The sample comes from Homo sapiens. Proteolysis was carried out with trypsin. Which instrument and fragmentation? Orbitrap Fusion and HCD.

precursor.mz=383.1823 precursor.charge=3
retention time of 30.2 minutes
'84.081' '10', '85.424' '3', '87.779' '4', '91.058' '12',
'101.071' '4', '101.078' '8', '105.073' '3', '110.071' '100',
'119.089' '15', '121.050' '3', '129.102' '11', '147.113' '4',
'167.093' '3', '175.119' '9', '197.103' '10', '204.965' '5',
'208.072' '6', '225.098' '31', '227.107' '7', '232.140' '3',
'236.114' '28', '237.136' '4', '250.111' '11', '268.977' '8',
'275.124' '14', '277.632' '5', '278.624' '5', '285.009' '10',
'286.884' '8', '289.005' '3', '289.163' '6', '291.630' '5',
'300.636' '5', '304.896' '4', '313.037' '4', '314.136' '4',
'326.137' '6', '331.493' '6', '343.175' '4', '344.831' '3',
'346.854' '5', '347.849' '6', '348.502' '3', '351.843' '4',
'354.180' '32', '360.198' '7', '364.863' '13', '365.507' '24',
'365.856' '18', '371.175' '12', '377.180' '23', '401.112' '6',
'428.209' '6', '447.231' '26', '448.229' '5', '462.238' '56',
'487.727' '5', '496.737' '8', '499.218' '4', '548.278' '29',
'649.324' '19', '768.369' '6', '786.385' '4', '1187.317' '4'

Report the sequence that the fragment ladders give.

Converting the precursor at m/z 383.1823 (3+) to neutral mass gives 1146.525 Da.

The y series is read from the C-terminus and starts from water plus a proton (19.018):
y1 175.119: +156.101 = R
y2 232.140: +57.021 = G
y3 360.198: +128.058 = Q
y4 447.231: +87.033 = S
y5 548.278: +101.047 = T
y6 649.324: +101.046 = T
y7 786.385: +137.061 = H
Difference between MH+ and the last y ion: 361.15 = a gap of unknown composition

b ladder from the N-terminus, baseline proton = 1.007:
b2 275.124: +274.117 = a gap consistent with H + H
b4 499.218: +224.094 = a gap, perhaps H + S

The complement of y 786.385 lies 87.03 from b 275.124: S

Reading, N- to C-terminus: (274.117 Da)SHTTSQGR (unresolved stretches are given as masses).

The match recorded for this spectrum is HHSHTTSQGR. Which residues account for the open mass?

274.117 Da is HH, whose residues add up to 274.118.
Total: 1146.528 Da calculated, 1146.525 Da from the precursor.

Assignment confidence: 99%
Fragment annotation: immonium Q = 101.071 | immonium H = 110.071 | y1 = 175.119 | y2 = 232.140 | b4 2+ = 250.111 | b2 = 275.124 | b5-H2O 2+ = 291.630 | b5 2+ = 300.636 | y3-NH3 = 343.175 | y3 = 360.198 | p-H2O 3+ = 377.180 | y8-H2O 2+ = 428.209 | y4 = 447.231 | y9-H2O 2+ = 496.737 | b4 = 499.218 | y5 = 548.278 | y6 = 649.324 | y7-H2O = 768.369 | y7 = 786.385